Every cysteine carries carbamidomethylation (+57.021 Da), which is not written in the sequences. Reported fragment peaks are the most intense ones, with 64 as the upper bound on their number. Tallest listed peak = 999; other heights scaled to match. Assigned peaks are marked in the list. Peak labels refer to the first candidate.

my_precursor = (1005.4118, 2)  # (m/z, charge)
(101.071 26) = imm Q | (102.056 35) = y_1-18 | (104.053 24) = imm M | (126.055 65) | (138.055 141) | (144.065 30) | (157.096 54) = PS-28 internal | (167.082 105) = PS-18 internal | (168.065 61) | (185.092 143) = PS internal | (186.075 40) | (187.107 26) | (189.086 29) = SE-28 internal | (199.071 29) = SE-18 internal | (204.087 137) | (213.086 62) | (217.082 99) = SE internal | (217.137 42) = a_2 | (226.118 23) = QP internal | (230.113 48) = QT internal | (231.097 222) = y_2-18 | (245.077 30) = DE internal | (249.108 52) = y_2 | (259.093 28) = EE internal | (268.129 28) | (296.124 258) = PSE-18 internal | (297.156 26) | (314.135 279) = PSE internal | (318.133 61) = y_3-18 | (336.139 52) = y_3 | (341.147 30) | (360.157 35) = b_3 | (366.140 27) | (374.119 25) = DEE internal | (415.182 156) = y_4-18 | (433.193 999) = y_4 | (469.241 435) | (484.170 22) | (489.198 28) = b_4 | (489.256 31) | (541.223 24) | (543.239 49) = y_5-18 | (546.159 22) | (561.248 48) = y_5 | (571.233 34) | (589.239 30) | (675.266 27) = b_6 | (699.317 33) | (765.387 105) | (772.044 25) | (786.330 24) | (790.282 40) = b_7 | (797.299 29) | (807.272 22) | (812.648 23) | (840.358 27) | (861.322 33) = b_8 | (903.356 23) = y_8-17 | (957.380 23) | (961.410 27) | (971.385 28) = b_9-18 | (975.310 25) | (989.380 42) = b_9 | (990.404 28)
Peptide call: MLDEEGDAQTEETQPSET (confidence 0.99)
Modified residues: none
Formula: C79H124N20O39S
Calculated mass: 2008.8055 Da
Intensity explained: 66%
Bond coverage: 10 of 17

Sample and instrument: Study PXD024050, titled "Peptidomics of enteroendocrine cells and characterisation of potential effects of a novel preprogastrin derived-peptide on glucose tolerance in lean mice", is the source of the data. Sample species: Mus musculus. Keep in mind that nobody digested this sample with a protease before measuring it. Note that the instrument was Q Exactive.